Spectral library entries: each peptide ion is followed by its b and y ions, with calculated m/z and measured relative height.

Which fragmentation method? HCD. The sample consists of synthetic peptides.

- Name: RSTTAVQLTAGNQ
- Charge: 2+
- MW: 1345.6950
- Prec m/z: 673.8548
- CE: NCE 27
m/z | Intensity | Annotation
----- | ----- | -----
857.484 | 999 | b8
958.532 | 897 | b9
1029.569 | 877 | b10
616.341 | 779 | b6
147.076 | 775 | y1
744.400 | 697 | b7
1086.590 | 565 | b11
261.119 | 507 | y2
1200.633 | 485 | b12
318.141 | 432 | y3
389.178 | 397 | y4
479.769 | 367 | b9++
490.226 | 344 | y5
517.273 | 213 | b5
429.246 | 206 | b8++
603.310 | 183 | y6
731.368 | 154 | y7
600.820 | 147 | b12++
543.799 | 143 | b11++
372.704 | 119 | b7++
446.236 | 68 | b4
515.288 | 54 | b10++
308.674 | 50 | b6++
345.188 | 45 | b3
1103.569 | 16 | y11
END

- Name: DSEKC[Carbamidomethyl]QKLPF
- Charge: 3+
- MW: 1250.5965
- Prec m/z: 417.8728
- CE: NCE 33
m/z | Intensity | Annotation
----- | ----- | -----
263.139 | 999 | y2
166.086 | 540 | y1
203.066 | 99 | b2
495.240 | 97 | b8++
460.755 | 66 | y7++
376.223 | 33 | y3
748.293 | 30 | b6
504.318 | 25 | y4
568.792 | 25 | y9++
620.234 | 19 | b5
543.766 | 17 | b9++
525.276 | 16 | y8++
460.204 | 16 | b4
792.407 | 15 | y6
438.698 | 13 | b7++
632.377 | 8 | y5
332.109 | 6 | b3
END

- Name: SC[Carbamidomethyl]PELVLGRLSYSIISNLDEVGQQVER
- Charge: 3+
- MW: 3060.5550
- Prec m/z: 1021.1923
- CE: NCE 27
m/z | Intensity | Annotation
----- | ----- | -----
716.369 | 999 | y6
1059.506 | 629 | y9
1012.524 | 524 | b9
175.119 | 511 | y1
1373.666 | 394 | y12
815.437 | 386 | y7
248.070 | 359 | b2
1286.634 | 339 | y11
1173.604 | 312 | b21++
944.480 | 279 | y8
945.493 | 272 | b17++
1172.591 | 264 | y10
304.162 | 241 | y2
1407.753 | 227 | y25++
788.414 | 222 | b14++
531.289 | 221 | y4
1188.630 | 219 | y21++
659.347 | 215 | y5
1379.708 | 211 | b25++
403.230 | 171 | y3
1125.609 | 157 | b10
800.420 | 150 | y14++
731.872 | 147 | b13++
688.356 | 135 | b12++
587.249 | 112 | b5
END

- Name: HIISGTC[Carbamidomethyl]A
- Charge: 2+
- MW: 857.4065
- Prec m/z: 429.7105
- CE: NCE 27
m/z | Intensity | Annotation
----- | ----- | -----
250.086 | 999 | y2
609.336 | 787 | b6
251.150 | 602 | b2
508.288 | 441 | b5
364.234 | 347 | b3
769.366 | 255 | b7
451.266 | 189 | b4
END

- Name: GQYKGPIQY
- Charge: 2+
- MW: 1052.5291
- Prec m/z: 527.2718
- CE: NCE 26
m/z | Intensity | Annotation
----- | ----- | -----
744.404 | 999 | b7
868.456 | 641 | y7
186.087 | 629 | b2
182.081 | 615 | y1
872.462 | 422 | b8
310.140 | 335 | y2
436.735 | 253 | b8++
705.393 | 163 | y6
372.706 | 145 | b7++
316.164 | 127 | b6++
349.151 | 120 | b3
577.298 | 107 | y5
534.267 | 105 | b5
477.246 | 45 | b4
631.320 | 45 | b6
520.277 | 30 | y4
498.761 | 7 | y8++
434.732 | 7 | y7++
END

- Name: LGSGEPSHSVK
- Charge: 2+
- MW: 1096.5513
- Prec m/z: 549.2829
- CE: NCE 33
m/z | Intensity | Annotation
----- | ----- | -----
654.357 | 999 | y6
984.474 | 409 | y10
927.453 | 255 | y9
464.230 | 251 | y9++
171.113 | 237 | b2
492.741 | 235 | y10++
840.421 | 216 | y8
147.113 | 91 | y1
327.682 | 90 | y6++
258.145 | 80 | b3
333.213 | 74 | y3
444.209 | 73 | b5
783.400 | 67 | y7
420.714 | 58 | y8++
470.272 | 54 | y4
557.304 | 50 | y5
246.181 | 31 | y2
951.453 | 29 | b10
852.385 | 23 | b9
315.166 | 20 | b4
392.203 | 8 | y7++
END

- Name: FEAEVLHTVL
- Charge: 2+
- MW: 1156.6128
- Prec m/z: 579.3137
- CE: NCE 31
m/z | Intensity | Annotation
----- | ----- | -----
277.118 | 999 | b2
881.509 | 480 | y8
469.277 | 320 | y4
348.155 | 216 | b3
582.361 | 153 | y5
810.472 | 122 | y7
1010.552 | 116 | y9
132.102 | 106 | y1
681.429 | 100 | y6
927.457 | 82 | b8
477.198 | 67 | b4
231.170 | 42 | y2
END

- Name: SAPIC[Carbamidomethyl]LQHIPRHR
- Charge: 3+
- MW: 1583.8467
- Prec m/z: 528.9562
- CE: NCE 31
m/z | Intensity | Annotation
----- | ----- | -----
608.828 | 999 | y9++
713.896 | 884 | y11++
665.370 | 402 | y10++
175.119 | 134 | y1
159.076 | 133 | b2
472.270 | 74 | y7++
256.129 | 66 | b3
705.875 | 61 | b12++
565.332 | 26 | y4
283.169 | 19 | y4++
END